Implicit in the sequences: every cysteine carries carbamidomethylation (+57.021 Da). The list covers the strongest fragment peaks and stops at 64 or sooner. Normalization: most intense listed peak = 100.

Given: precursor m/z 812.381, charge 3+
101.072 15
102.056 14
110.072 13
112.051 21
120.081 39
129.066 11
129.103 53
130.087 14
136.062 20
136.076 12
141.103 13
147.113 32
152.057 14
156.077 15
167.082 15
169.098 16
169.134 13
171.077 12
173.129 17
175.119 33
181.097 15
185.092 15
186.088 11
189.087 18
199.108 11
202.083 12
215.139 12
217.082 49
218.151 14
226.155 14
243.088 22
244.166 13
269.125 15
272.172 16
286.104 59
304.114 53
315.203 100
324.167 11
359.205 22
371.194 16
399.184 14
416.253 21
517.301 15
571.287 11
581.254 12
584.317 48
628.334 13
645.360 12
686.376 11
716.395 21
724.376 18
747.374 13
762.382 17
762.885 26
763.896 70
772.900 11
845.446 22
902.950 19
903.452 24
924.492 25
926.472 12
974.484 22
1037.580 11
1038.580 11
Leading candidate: TDSLPTPKDEPS(ph)LEEAQTTPAK (prob. 60%) / TDSLPT(ph)PKDEPSLEEAQTTPAK (prob. 35%)
Source protein: Bromodomain protein-3 (bdp-3, V5IPQ4) | Taxon: Neurospora crassa
Fragment matches for the first candidate:
- y1 +K, 147.113
- y2 +A, 218.151
- y3 +P, 315.203
- y4 +T, 416.253
- y5 +T, 517.301
- y6 +Q, 645.360
- y7 +A, 716.395
- y8 +E, 845.446
- y9 +E, 974.484
- b2 +TD, 217.082
- b3 +S, 304.114
- y1-H2O, 129.103
- y1-NH3, 130.087
- y6-NH3, 628.334
- b3-H2O, 286.104
- b4-H2O, 399.184
- a2, 189.087
- TTPA internal, 371.194
- Imm-Q, 101.072
- Imm-E, 102.056

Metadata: The biological material was derived from Neurospora crassa. The protease used was trypsin. Instrument of acquisition: Q Exactive.